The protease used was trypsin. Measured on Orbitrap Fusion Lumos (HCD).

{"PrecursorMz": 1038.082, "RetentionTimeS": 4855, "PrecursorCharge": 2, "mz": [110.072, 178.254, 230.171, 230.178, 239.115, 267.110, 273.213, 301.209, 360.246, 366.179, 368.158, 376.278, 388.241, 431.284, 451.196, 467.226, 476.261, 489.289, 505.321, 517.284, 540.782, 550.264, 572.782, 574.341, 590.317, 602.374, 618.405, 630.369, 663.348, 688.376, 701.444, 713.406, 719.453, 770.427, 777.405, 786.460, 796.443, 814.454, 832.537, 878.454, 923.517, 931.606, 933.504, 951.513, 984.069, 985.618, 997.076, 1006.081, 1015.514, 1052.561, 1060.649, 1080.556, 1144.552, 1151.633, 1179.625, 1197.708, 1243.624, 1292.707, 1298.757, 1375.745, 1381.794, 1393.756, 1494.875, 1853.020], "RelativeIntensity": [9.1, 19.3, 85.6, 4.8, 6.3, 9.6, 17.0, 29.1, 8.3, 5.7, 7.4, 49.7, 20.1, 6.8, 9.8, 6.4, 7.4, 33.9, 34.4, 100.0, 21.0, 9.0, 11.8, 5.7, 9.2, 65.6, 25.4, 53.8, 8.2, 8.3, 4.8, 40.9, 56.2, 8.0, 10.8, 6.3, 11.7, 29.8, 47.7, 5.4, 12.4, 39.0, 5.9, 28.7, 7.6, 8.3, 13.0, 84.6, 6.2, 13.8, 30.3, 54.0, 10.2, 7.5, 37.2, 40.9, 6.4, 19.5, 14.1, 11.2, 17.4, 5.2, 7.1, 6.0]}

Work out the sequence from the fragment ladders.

The precursor m/z of 1038.082 at charge 2+ translates to a neutral mass of 2074.149 Da.

y fragments, read from the C-terminus, starting with one water and one proton (19.018):
y1 376.278: +357.260 = K(+229.16)
y2 505.321: +129.043 = E
y3 618.405: +113.084 = L/I
y4 719.453: +101.048 = T
y5 832.537: +113.084 = L/I
y6 931.606: +99.069 = V
y7 1060.649: +129.043 = E
y8 1197.708: +137.059 = H
y9 1298.757: +101.049 = T
Spacing between the final y ion and MH+: 776.40 = an unresolved gap

b series, N-terminal end first, starting from the mass of a proton (1.007):
b1 301.209: +300.202 = A with the terminal +229.16
b2 388.241: +87.032 = S
b3 517.284: +129.043 = E
b4 630.369: +113.085 = L/I
b5 777.405: +147.036 = M(+15.99)
b6 878.454: +101.049 = T
b7 1015.514: +137.060 = H
b8 1144.552: +129.038 = E
b9 1243.624: +99.072 = V

It matches [TMT6plex]-ASEIM[Oxidation]THEVITLEK[TMT6plex], which is 2074.139 Da by calculation. The mass differences alone cannot distinguish L from I.

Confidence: firm
Explained peaks:
517.284  b3
230.171  cleaved tag
1006.081  parent-CH4SO++
602.374  a4
719.453  y4
1080.556  b8-CH4SO
630.369  b4
376.278  y1
832.537  y5
713.406  b5-CH4SO
1197.708  y8
931.606  y6
1179.625  b9-CH4SO
505.321  y2
489.289  a3
1060.649  y7
814.454  b6-CH4SO
301.209  b1
951.513  b7-CH4SO
618.405  y3
388.241  b2
1292.707  b10-CH4SO
1381.794  y10-CH4SO
273.213  a1
1298.757  y9
572.782  b8++
777.405  b5
1144.552  b8
267.110  internal HE
110.072  imm H
360.246  a2
368.158  internal THE
1494.875  y11-CH4SO
1243.624  b9
467.226  internal THEV
239.115  internal TH
1015.514  b7
366.179  internal HEV
878.454  b6
1393.756  b11-CH4SO
701.444  y4-H2O